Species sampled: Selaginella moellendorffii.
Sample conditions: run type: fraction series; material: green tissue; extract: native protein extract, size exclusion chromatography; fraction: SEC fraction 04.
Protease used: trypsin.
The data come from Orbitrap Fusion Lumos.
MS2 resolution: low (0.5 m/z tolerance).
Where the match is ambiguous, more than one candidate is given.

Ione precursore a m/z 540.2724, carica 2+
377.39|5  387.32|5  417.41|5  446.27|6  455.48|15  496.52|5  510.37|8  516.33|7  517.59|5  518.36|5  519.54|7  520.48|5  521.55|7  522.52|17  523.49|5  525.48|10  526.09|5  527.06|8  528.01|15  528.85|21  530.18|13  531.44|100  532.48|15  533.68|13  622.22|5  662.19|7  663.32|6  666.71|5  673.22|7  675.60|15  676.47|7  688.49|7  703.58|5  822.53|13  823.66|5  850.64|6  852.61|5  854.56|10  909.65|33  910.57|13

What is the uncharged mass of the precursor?
(m/z − 1.00728) × 2 = 1078.530 Da.

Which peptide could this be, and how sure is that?
GLSFEEIER, probability 98%

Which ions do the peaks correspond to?
417.41 [y3], 675.60 [y5], 822.53 [y6], 909.65 [y7], 455.48 [y7^2], 387.32 [b4-H2O], 516.33 [b5-H2O], 377.39 [a4], 531.44 [precursor-H2O^2], 676.47 [y5 isotope], 823.66 [y6 isotope], 910.57 [y7 isotope]

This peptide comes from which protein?
Uncharacterized protein INT1-2 (INT1-2, D8SG69), residues 526 to 534; the same sequence is also encoded elsewhere (other genes: 1).

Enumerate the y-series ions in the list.
y3, y5, y6 and y7.

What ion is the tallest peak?
m/z 531.44 is identified as precursor-H2O^2, representing the whole peptide after loss of water.